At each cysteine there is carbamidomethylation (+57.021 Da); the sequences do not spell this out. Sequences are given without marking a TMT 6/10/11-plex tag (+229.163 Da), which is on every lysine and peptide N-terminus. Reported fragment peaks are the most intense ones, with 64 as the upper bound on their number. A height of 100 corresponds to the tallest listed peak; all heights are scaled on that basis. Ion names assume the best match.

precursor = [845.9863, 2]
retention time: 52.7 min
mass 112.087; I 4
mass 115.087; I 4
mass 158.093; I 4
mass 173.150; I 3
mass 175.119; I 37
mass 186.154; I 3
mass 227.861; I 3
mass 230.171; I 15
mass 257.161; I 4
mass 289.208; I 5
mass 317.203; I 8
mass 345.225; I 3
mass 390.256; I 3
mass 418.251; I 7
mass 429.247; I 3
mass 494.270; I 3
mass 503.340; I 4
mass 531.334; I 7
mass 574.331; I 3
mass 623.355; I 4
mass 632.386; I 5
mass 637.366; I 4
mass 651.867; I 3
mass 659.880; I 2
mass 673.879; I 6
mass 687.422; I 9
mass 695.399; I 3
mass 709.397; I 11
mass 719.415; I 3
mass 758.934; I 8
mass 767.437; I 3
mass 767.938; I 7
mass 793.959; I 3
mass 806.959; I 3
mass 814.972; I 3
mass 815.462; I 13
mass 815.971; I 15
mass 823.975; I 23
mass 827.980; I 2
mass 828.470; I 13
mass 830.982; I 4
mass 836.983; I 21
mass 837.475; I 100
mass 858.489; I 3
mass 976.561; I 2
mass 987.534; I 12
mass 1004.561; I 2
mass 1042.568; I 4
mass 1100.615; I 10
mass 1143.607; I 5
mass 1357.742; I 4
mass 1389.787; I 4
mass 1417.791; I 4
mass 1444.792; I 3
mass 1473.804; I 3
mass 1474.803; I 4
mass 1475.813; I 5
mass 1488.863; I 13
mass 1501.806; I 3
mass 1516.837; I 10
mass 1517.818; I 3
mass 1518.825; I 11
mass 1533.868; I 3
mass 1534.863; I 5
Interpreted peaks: 175.119 is y1 | 345.225 is y3 | 574.331 is y5 | 687.422 is y6 | 637.366 is y11(2+) | 317.203 is b1 | 418.251 is b2 | 531.334 is b3 | 632.386 is b4 | 719.415 is b5 | 1004.561 is b7 | 623.355 is b9(2+) | 673.879 is b10(2+) | 1417.791 is b11 | 709.397 is b11(2+) | 758.934 is b12(2+) | 158.093 is y1-NH3 | 257.161 is y2-NH3 | 429.247 is y4-NH3 | 1042.568 is y9-NH3 | 1143.607 is y10-NH3 | 1357.742 is y12-NH3 | 858.489 is b6-NH3 | 987.534 is b7-NH3 | 494.270 is b7-NH3(2+) | 1100.615 is b8-NH3 | 289.208 is a1 | 390.256 is a2 | 503.340 is a3 | 976.561 is a7 | 1389.787 is a11 | 836.983 is prec-H2O(2+) | 837.475 is prec-NH3(2+) | 112.087 is Imm-R-NH3 | 230.171 is intact tag
Likeliest peptide: STITSREIQTAVR
Confidence: firm
PTMs: only the fixed ones
Calculated mass: 1689.9576 Da
Error: +0.2 ppm
Backbone bonds with an ion: 11 of 12
Source protein: Histone H2B (His2B, P02283)
Residues: 85-97
Protein's organism: Drosophila melanogaster
Order taken from the database: R6-E7

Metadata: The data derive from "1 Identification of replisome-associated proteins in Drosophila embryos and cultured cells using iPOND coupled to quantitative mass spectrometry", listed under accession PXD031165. Sample source (organism): Drosophila melanogaster. Sample details: extract: iPOND streptavidin pull-down of EdU-labelled nascent chromatin; multiplexed conditions: EdU pulse and thymidine chase replicates. The sample was digested using trypsin. The peptide ions were fragmented by HCD.